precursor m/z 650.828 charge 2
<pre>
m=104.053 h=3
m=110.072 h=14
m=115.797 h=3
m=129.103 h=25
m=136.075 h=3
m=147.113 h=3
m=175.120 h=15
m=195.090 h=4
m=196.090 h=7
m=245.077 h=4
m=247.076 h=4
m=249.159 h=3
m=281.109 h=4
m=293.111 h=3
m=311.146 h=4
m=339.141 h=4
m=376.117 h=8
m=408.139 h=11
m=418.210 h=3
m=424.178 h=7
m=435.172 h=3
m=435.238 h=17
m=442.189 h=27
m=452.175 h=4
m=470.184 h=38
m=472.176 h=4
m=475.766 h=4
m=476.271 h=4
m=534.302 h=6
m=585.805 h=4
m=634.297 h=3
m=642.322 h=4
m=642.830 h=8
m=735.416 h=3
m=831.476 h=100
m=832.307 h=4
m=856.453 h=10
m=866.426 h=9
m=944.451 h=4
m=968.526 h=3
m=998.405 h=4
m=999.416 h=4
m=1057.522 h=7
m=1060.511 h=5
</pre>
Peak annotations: y_1+ at 175.120, y_3+ at 435.238, y_4+ at 534.302, y_7+ at 831.476, y_8+ at 968.526, b_5+ at 470.184, b_9+ at 866.426, y_3-NH3+ at 418.210, y_8-H2O++ at 475.766, b_5-H2O+ at 452.175, a_5+ at 442.189, p-NH3++ at 642.322, GH internal at 195.090, GSGH internal at 339.141, imm. M at 104.053, imm. H at 110.072, imm. Y at 136.075, y_8-H2O++ 13C at 476.271
Rank 1: MGSGHPSIVPYR [90%]
Chemical formula: C57H89N17O16S
Share of listed intensity explained: 64%
Backbone bonds with an ion: 5 of 11
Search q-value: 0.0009
Source protein: Formyl-CoA transferase (SAMN02745219_00005, A0A1M6A4X7)
Position in protein: 231-242
Residues the ladder does not order: M1-G4, P6-I8, P10-Y11

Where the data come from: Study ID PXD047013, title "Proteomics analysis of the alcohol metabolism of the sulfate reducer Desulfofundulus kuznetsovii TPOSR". Taxon: Desulfofundulus sp. TPOSR. The sample: strain: TPOSR (DSM 110707); genome: GCF_011393055.1; material: cells; treatment: lactate (20 mM) as electron donor; time: mid-exponential phase. The enzyme used for digestion was trypsin. Instrument: Orbitrap Exploris 480; fragmentation: HCD.